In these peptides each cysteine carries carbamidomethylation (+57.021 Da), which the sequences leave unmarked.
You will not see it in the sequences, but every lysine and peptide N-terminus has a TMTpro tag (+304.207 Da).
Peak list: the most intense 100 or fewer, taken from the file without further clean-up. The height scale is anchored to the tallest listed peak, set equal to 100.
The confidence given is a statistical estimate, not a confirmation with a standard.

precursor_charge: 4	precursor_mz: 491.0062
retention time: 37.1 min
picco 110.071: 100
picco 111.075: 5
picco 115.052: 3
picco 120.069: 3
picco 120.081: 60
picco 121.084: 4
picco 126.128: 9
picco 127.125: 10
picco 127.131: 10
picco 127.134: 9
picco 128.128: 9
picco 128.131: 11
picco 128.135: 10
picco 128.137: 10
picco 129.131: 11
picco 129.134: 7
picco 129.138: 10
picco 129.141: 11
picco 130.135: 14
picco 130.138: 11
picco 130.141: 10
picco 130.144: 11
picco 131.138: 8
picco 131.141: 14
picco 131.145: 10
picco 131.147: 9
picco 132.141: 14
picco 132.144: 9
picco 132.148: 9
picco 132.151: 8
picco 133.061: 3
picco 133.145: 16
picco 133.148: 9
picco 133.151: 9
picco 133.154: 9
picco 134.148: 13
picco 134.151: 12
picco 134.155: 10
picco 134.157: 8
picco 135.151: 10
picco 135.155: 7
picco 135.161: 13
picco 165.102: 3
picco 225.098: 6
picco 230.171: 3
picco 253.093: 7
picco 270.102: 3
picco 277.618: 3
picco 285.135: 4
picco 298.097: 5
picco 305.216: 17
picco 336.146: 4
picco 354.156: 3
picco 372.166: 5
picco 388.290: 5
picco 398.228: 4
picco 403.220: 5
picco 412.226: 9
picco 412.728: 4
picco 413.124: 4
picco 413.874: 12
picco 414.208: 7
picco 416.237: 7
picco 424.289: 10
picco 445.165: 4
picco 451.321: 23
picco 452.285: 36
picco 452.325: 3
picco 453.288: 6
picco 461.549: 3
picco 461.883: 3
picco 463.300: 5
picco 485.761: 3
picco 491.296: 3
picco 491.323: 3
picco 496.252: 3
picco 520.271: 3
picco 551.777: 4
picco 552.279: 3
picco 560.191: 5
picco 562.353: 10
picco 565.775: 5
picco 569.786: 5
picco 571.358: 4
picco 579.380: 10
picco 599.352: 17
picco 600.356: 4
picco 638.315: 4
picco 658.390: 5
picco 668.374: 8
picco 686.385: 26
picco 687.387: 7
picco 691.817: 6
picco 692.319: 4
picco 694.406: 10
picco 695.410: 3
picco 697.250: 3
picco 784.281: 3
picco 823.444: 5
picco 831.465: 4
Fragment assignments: 110.071 = Imm-H, 111.075 = Imm-H isotope, 120.081 = Imm-F, 121.084 = Imm-F isotope, 126.128 = reporter ion, 127.125 = reporter ion, 127.131 = reporter ion, 127.134 = reporter ion, 128.128 = reporter ion, 128.131 = reporter ion, 128.135 = reporter ion, 128.137 = reporter ion, 129.131 = reporter ion, 129.134 = reporter ion, 129.138 = reporter ion, 129.141 = reporter ion, 130.135 = reporter ion, 130.138 = reporter ion, 130.141 = reporter ion, 130.144 = reporter ion, 131.138 = reporter ion, 131.141 = reporter ion, 131.145 = reporter ion, 131.147 = reporter ion, 132.141 = reporter ion, 132.144 = reporter ion, 132.148 = reporter ion, 132.151 = reporter ion, 133.145 = reporter ion, 133.148 = reporter ion, 133.151 = reporter ion, 133.154 = reporter ion, 134.148 = reporter ion, 134.151 = reporter ion, 134.155 = reporter ion, 134.157 = reporter ion, 135.151 = reporter ion, 135.155 = reporter ion, 135.161 = reporter ion, 225.098 = SH internal, 253.093 = HD internal, 270.102 = CH-CO internal, 285.135 = HF internal, 298.097 = CH internal, 305.216 = whole tag, 354.156 = FSH-H2O internal, 372.166 = FSH internal, 403.220 = b4-H2O++, 412.226 = b4++, 412.728 = b4++ isotope, 413.124 = CHD internal, 416.237 = y4++, 424.289 = a1, 445.165 = HFC internal, 451.321 = y1, 452.285 = b1, 452.325 = y1 isotope, 453.288 = b1 isotope, 461.549 = b8+++, 461.883 = b8+++ isotope, 485.761 = b5++, 496.252 = y5++, 560.191 = FCHD internal, 562.353 = y2-NH3, 565.775 = b6++, 569.786 = y6++, 571.358 = a2, 579.380 = y2, 599.352 = b2, 600.356 = b2 isotope, 638.315 = y7++, 658.390 = a3, 668.374 = b3-H2O, 686.385 = b3, 687.387 = b3 isotope, 691.817 = b8++, 692.319 = b8++ isotope, 694.406 = y3, 695.410 = y3 isotope, 823.444 = b4, 831.465 = y4
Shortlist:
#1 FFSHFCHDQK (prob. 99%)
Share of listed intensity explained: 92%; From protein: Leucine--tRNA ligase, mitochondrial (LARS2, Q15031); Position in protein: 573-582; Species: Homo sapiens; Precursor neutral mass: 1959.996 Da; Order not shown by the fragments: none

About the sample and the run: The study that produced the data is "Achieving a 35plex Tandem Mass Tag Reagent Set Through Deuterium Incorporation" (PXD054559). Taxon: Homo sapiens. Experimental condition: material: cells. Digestion protease: trypsin. The fragmentation method was HCD.